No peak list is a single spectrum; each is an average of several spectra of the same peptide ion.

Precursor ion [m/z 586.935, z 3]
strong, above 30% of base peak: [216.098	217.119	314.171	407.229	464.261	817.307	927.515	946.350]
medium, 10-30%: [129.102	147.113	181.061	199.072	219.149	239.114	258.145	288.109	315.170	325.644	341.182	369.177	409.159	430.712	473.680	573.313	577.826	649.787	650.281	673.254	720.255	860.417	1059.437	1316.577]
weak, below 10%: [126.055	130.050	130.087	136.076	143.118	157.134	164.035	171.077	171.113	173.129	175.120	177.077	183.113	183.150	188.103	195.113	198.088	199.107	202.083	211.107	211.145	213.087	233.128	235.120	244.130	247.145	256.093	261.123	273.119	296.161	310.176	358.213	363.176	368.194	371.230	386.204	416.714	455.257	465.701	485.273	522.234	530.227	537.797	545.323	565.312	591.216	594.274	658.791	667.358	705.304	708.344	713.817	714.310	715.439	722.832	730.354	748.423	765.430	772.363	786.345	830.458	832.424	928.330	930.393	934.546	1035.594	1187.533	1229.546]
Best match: SQVQSGILPEHC[+305.0682]R, good / SQVQSGILEPHC[+305.0682]R, speculative
Modified residues: glutathionylation on C12
Intensity explained: 31%
Bond coverage: 8 of 12
Protein match: Dye-decolorizing peroxidase YfeX (yfeX, P76536)
Stretches of unproven order: S1-Q2, G6-I7, P9-E10, H11-C12
Assigned peaks (top candidate):
  175.12 y1
  188.10 a2
  198.09 b2-H2O
  199.07 b2-NH3
  216.10 b2
  258.15 int. SGI
  273.12 int. QSG
  315.17 b3
  371.23 int. SGIL
  386.20 int. QSGI
  473.68 y5++
  530.23 y6++
  649.79 y9-H2O++
  650.28 y9-NH3++
  658.79 y9++
  713.82 y10-H2O++
  714.31 y10-NH3++
  720.26 y3
  722.83 y10++
  772.36 y11++
  928.33 y5-H2O
  946.35 y5
  1059.44 y6
  1229.55 y8
  1316.58 y9

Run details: This sample is of Escherichia coli origin. Note that fragmentation was by HCD.